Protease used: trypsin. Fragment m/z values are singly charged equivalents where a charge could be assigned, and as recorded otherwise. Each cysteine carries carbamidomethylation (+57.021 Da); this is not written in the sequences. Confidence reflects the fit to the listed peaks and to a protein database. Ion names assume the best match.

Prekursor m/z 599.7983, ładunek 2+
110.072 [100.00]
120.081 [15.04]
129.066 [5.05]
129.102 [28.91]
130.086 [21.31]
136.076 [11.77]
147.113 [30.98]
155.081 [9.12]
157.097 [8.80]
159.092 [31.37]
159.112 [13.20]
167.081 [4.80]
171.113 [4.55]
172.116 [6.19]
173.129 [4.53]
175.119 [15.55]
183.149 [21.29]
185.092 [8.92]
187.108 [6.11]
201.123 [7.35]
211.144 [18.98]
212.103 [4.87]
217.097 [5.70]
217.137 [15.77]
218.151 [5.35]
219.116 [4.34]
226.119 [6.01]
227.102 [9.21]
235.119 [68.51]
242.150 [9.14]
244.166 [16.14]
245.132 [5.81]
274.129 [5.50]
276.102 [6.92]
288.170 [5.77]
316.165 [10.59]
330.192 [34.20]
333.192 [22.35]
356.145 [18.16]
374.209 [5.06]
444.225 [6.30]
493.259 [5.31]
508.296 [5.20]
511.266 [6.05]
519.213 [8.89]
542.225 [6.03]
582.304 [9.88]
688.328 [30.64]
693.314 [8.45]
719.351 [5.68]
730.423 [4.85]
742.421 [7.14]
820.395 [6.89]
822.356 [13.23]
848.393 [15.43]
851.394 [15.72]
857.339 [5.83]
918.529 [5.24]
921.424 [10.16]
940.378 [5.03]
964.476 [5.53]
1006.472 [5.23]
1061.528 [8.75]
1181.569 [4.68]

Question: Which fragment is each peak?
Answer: 110.072 Imm-H, 235.119 b2, 330.192 b3-H2O, 159.092 Imm-W, 147.113 y1, 688.328 y5, 129.102 y1-H2O, 333.192 y2, 130.086 y1-NH3, 183.149 internal PL-CO, 211.144 internal PL, 356.145 internal PEE, 851.394 y6, 848.393 b7-H2O, 136.076 Imm-Y, 316.165 y2-NH3, 227.102 internal PE, 1061.528 y8, 444.225 y3-H2O, 511.266 b4, 542.225 internal PEEW, 719.351 b6-H2O, 964.476 y7, 493.259 b4-H2O, 374.209 internal PLY

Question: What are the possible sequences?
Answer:
#1 HPLYPEEWK, near certain, 99%

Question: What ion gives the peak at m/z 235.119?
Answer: The ion b2 gives the peak at m/z 235.119; it corresponds to the first 2 residues (HP), charge 1+.